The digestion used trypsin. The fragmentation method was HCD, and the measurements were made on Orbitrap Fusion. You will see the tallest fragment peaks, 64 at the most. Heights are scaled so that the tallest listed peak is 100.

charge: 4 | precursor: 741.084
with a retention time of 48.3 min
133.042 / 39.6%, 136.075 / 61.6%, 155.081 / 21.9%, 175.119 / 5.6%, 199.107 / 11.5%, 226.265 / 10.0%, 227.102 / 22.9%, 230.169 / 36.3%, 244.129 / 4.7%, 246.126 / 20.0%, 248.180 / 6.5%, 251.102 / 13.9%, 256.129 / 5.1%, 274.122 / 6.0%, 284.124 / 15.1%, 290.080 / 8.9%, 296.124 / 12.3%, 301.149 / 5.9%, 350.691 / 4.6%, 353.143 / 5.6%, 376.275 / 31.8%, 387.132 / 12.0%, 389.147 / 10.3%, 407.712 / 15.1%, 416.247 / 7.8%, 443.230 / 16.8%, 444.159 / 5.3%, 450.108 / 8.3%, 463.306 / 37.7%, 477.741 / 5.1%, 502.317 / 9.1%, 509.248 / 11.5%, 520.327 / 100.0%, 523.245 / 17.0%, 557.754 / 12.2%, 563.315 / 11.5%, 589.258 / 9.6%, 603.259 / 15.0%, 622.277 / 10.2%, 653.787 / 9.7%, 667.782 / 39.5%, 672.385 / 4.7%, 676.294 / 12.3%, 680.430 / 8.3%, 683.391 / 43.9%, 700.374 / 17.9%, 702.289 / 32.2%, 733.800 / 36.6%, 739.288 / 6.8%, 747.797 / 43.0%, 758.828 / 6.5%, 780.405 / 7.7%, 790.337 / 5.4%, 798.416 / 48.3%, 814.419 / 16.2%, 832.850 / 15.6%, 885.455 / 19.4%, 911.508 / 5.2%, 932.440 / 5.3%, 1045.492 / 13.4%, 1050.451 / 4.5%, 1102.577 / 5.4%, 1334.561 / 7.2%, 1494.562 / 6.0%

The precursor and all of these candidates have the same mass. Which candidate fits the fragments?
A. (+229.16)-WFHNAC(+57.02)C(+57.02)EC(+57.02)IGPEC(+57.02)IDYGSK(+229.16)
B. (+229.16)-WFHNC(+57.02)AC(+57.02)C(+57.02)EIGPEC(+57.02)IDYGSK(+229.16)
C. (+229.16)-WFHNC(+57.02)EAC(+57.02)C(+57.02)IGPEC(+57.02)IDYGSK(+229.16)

(A)
Series b and y, matched ions: 21 for A, 18 for B and 17 for C.

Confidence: very high
Peak identities:
Imm-C(cam): 133.04
Imm-Y: 136.08
internal GP: 155.08
internal PE-CO: 199.11
internal PE: 227.10
cleaved tag: 230.17
internal C(+57.02)I-CO: 246.13
internal C(+57.02)I: 274.12
internal GPE: 284.12
internal C(+57.02)E: 290.08
b3 2+: 350.69
y1: 376.28
internal PEC(+57.02): 387.13
internal C(+57.02)ID: 389.15
b4 2+: 407.71
b1: 416.25
b5 2+: 443.23
internal C(+57.02)C(+57.02)E: 450.11
y2: 463.31
y3-H2O: 502.32
y3: 520.33
b6 2+: 523.25
b2: 563.32
b7 2+: 603.26
b8 2+: 667.78
a3: 672.39
y4: 683.39
b3: 700.37
b9-NH3 2+: 739.29
b9 2+: 747.80
y5-H2O: 780.41
y5: 798.42
b4: 814.42
b11 2+: 832.85
b5: 885.46
y6: 911.51
b6: 1045.49
b8: 1334.56